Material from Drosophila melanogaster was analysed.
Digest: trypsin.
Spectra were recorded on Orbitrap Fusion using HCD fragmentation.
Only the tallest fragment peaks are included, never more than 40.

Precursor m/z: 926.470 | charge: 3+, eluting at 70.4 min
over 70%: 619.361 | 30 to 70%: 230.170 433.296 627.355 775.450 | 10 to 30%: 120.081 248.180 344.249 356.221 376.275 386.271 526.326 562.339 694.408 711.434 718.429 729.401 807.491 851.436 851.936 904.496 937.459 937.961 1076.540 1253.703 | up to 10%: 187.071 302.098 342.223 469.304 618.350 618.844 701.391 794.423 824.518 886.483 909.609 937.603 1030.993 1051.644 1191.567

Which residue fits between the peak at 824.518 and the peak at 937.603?
The two peaks differ by 113.085; this matches leucine or isoleucine (L/I), residue mass 113.084.

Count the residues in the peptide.
The peptide is 22 residues long.

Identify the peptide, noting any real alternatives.
* (tmt)-RPVEILNSDFGEDGDEGVGEGK(tmt): 0.99

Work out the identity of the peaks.
120.081 (imm(F)), 187.071 (int(GE)), 230.170 (whole tag), 302.098 (int(GED)), 356.221 (b4++), 376.275 (y1), 386.271 (b1), 433.296 (y2), 469.304 (b6++), 526.326 (b7++), 562.339 (y3), 618.350 (b9-H2O++), 618.844 (b9-NH3++), 619.361 (y4), 627.355 (b9++), 694.408 (b4-NH3), 711.434 (b4), 718.429 (y5), 729.401 (b11++), 775.450 (y6), 807.491 (b5-NH3), 824.518 (b5), 851.436 (b13++), 851.936 (b13++ M+1), 886.483 (y7-H2O), 904.496 (y7), 909.609 (a6), 937.459 (b15++), 937.603 (b6), 937.961 (b15++ M+1), 1051.644 (b7), 1076.540 (y9), 1191.567 (y10), 1253.703 (b9)